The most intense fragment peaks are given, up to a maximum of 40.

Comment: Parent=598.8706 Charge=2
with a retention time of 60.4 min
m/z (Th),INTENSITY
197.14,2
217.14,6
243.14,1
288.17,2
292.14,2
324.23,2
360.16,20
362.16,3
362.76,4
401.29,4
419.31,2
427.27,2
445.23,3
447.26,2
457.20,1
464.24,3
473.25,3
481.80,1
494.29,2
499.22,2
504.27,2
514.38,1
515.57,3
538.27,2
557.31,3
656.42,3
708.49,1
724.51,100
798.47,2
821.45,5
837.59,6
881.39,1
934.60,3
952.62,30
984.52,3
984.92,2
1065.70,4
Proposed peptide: MLDLPILILR
Probability: 90%
PTMs: none
Formula: C56H101N13O13S
Precursor mass error: -8.0 ppm
Explained intensity: 77%
Backbone bonds with an ion: 6 of 9
Neutral mass: 1195.727 Da
Order taken from the database: P5-I6, I8-R10
Assignments: y3 = 401.29, y4 = 514.38, y6 = 724.51, y6^2+ = 362.76, y7 = 837.59, y7^2+ = 419.31, y8 = 952.62, y9 = 1065.70, b3 = 360.16, b4 = 473.25, y8-H2O = 934.60, a2 = 217.14

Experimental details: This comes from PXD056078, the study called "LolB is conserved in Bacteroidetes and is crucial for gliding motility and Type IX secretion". Taxonomy: Flavobacterium johnsoniae. The proteins had been digested by trypsin. The instrument in this experiment was timsTOF Pro.